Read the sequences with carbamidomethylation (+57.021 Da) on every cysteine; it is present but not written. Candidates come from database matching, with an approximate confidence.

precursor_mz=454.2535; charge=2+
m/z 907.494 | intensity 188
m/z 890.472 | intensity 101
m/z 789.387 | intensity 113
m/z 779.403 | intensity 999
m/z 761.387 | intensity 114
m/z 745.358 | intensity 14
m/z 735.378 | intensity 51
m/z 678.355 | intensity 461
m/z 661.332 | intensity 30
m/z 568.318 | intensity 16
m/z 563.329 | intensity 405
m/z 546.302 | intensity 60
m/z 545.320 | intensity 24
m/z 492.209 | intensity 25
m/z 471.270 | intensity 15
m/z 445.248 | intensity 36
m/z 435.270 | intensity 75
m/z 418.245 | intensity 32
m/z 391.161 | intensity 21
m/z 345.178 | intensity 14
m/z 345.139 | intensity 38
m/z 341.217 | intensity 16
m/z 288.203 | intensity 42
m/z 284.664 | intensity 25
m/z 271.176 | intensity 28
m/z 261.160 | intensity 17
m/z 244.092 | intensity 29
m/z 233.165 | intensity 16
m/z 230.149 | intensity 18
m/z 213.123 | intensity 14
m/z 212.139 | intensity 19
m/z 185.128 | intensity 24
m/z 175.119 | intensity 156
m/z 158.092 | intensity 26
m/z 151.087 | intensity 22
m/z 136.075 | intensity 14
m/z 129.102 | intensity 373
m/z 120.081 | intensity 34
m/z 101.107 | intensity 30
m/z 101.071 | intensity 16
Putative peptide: KTDQFLR (prob. 99%)
Molecular formula: C40H66N12O12; Calculated mass: 906.4923 Da; Error: +0.1 ppm; Matched intensity: 79%; Cleavages seen: 6 of 6; Order not fixed by the main ion series: none
Fragment ions:
175.12 → y1
288.20 → y2
435.27 → y3
563.33 → y4
678.36 → y5
779.40 → y6
230.15 → b2
345.18 → b3
158.09 → y1-NH3
271.18 → y2-NH3
418.25 → y3-NH3
545.32 → y4-H2O
546.30 → y4-NH3
661.33 → y5-NH3
761.39 → y6-H2O
212.14 → b2-H2O
213.12 → b2-NH3
101.11 → a1
445.25 → p-H2O^2
907.49 → p
233.17 → int FL-CO
244.09 → int DQ
261.16 → int FL
345.14 → int TDQ
391.16 → int DQF
492.21 → int TDQF
101.07 → immonium Q
120.08 → immonium F

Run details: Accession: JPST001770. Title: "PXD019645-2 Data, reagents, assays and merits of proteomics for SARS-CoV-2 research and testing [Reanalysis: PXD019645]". Proteolytic enzyme: trypsin. Instrument: Orbitrap Fusion Lumos.